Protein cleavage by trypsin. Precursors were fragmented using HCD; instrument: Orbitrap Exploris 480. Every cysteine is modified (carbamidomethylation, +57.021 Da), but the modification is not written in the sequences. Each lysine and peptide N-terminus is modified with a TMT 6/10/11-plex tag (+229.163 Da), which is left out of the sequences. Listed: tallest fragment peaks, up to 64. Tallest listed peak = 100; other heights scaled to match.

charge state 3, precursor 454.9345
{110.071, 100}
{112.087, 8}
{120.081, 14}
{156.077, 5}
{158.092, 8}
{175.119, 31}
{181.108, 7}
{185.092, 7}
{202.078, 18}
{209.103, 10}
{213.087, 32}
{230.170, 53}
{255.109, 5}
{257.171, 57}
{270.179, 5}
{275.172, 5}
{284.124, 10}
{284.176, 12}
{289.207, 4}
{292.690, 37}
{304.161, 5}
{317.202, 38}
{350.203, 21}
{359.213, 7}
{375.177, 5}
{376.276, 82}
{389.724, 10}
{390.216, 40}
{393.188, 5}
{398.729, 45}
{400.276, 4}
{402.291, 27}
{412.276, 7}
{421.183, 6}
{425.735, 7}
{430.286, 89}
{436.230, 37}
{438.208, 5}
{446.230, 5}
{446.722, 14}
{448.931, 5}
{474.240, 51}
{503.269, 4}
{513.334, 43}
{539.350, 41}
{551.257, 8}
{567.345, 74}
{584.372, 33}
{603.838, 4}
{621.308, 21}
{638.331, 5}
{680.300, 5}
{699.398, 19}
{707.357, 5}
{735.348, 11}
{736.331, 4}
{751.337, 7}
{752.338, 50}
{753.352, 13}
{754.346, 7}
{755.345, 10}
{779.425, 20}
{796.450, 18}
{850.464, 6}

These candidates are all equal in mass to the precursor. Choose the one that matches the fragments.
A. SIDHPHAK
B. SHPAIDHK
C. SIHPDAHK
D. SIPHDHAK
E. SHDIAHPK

Chosen: C (SIHPDAHK). Matching b and y ions: 7 for A, 6 for B, 17 for C, 9 for D and 2 for E.

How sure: secure
Fragment matches:
- 110.071: imm. H
- 430.286: b2
- 376.276: y1
- 567.345: b3
- 257.171: y2^2+
- 230.170: intact tag
- 398.729: y5^2+
- 513.334: y2
- 539.350: a3
- 390.216: b5^2+
- 317.202: b1
- 292.690: y3^2+
- 584.372: y3
- 213.087: PD internal
- 402.291: a2
- 350.203: y4^2+
- 779.425: b5
- 699.398: y4
- 796.450: y5
- 284.176: b3^2+
- 284.124: PDA internal
- 209.103: AH internal
- 389.724: y5-18^2+
- 181.108: AH-28 internal
- 185.092: PD-28 internal
- 425.735: b6^2+
- 412.276: b2-18
- 850.464: b6
- 421.183: HPDA internal
- 448.931: p-18^3+
- 275.172: b3-18^2+
- 289.207: a1